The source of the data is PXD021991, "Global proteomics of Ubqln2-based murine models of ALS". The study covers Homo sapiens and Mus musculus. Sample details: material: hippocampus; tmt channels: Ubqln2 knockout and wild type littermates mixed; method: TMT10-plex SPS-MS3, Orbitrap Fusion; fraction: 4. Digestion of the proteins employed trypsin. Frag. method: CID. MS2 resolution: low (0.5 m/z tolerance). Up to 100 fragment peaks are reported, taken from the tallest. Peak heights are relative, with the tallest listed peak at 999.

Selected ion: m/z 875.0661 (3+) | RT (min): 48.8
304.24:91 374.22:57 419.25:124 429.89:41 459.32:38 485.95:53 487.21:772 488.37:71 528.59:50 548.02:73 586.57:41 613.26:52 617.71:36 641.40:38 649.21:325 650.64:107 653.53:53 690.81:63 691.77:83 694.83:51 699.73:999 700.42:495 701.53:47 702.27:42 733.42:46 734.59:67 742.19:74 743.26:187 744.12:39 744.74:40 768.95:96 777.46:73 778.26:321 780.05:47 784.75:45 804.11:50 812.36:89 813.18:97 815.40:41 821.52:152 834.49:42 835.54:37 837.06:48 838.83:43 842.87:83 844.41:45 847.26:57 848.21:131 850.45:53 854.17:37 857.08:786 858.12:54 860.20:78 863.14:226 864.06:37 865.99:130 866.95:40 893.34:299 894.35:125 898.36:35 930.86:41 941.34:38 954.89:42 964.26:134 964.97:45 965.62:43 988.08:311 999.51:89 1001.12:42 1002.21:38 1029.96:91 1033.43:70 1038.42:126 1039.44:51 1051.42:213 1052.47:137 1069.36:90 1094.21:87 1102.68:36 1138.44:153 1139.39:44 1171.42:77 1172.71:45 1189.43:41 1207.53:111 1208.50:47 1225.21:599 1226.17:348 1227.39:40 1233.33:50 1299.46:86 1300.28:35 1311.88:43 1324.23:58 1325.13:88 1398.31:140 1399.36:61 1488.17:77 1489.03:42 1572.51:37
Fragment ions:
304.24 → y_2
374.22 → b_2
419.25 → y_3
459.32 → a_3
487.21 → b_3
488.37 → b_3 isotope
548.02 → y_4
613.26 → y_11++
649.21 → y_5
650.64 → b_11++
699.73 → b_12++
743.26 → b_13++
778.26 → y_6
813.18 → y_15++
821.52 → b_15-H2O++
857.08 → b_16-H2O++
865.99 → b_16++
893.34 → y_7
894.35 → y_7 isotope
941.34 → y_17++
964.26 → y_8
988.08 → b_18++
999.51 → b_8
1029.96 → b_19-H2O++ or b_19-NH3++
1033.43 → y_9-H2O
1038.42 → b_19++ or b_9-H2O
1051.42 → y_9
1052.47 → y_9 isotope
1069.36 → y_20++
1094.21 → b_20-H2O++
1138.44 → y_10
1139.39 → y_10 isotope
1171.42 → b_10
1225.21 → b_22++
1299.46 → b_11
1300.28 → b_11 isotope
Assignment: (+229.16)-GSIPSAQEGDQVSSSADETEDER (confident, 99%)
Mods: a TMT 6/10/11-plex tag on the N-terminus
Chemical formula: C101[13C]4H168N29[15N]O48
Monoisotopic mass: 2622.1732 Da
Mass error: +1.3 ppm